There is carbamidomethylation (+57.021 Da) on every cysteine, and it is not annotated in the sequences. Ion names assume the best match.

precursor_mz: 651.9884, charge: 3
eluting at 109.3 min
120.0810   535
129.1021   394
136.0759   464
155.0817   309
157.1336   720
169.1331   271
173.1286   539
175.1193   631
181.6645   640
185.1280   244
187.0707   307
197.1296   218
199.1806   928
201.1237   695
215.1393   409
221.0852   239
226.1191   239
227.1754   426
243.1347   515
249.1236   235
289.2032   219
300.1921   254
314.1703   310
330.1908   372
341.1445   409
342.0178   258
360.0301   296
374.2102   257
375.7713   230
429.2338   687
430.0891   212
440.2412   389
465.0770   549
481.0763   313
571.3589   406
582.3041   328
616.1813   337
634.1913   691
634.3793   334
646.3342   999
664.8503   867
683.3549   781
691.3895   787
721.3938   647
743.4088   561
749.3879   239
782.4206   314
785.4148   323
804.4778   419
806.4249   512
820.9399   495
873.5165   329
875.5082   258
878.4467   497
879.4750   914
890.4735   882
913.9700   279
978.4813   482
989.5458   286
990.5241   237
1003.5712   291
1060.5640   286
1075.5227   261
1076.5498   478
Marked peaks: {"175.1193": "y1", "582.3041": "y4", "683.3549": "y5", "782.4206": "y6", "879.4750": "y7", "440.2412": "y7^2", "201.1237": "b2", "300.1921": "b3", "173.1286": "a2", "136.0759": "immonium Y"}
Proposed sequence: SLVVSSEEDEPVTMYLR
Probability correct: 90%
Mods: none
Molecular formula: C84H136N20O31S
Theoretical neutral mass: 1952.9401 Da
Mass error: +1.7 ppm
Explained intensity: 19%
Bond coverage: 7 of 16
Source protein: DNA-directed RNA polymerase subunit alpha (rpoA, P9WGZ1)
Residues: 82-98
Species: Mycobacterium tuberculosis
Observed mass: 1952.943 Da

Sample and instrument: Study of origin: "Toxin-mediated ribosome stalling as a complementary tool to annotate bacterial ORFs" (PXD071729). The material is from Mycobacterium tuberculosis H37Rv. The digesting enzyme was trypsin. The instrument was Orbitrap Eclipse.